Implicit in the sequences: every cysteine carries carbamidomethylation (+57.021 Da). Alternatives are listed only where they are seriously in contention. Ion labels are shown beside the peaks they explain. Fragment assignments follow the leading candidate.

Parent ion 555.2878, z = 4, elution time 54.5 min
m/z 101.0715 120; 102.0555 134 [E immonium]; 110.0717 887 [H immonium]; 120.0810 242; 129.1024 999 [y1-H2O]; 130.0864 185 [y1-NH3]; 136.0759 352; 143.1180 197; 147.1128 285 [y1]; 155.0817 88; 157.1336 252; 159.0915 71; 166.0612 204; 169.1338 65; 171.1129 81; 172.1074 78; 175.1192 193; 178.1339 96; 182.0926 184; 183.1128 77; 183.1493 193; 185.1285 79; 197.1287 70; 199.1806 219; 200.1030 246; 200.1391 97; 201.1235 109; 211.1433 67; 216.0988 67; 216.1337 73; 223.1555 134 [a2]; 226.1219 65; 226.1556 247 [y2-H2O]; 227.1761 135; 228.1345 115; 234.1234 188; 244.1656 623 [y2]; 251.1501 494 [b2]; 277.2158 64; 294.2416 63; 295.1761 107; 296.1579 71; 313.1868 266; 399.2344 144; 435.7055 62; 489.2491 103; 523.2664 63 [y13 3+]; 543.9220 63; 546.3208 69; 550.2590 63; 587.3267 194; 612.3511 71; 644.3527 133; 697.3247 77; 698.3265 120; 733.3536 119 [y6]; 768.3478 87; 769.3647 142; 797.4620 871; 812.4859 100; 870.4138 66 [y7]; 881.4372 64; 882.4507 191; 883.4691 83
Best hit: LHTNKGDLNLELHCDLTPK
Assignment confidence: 90%
Modifications: only the fixed ones
Elemental formula: C95H156N28O31S
Error: +0.4 ppm
Explained intensity: 37%
Bond coverage: 6 of 18
Taxon: Homo sapiens
Measured neutral mass: 2217.122 Da
Stretches of unproven order: L1-H2, T3-G6, D7-L12, C14-T17

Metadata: The sample is from Homo sapiens. Sample conditions: material: peripheral blood mononuclear cells; treatment: untreated control; extract: nuclear proteins; method: Q Exactive LC-MS/MS. Enzymatic digestion was performed using trypsin. MS/MS fragmentation: HCD.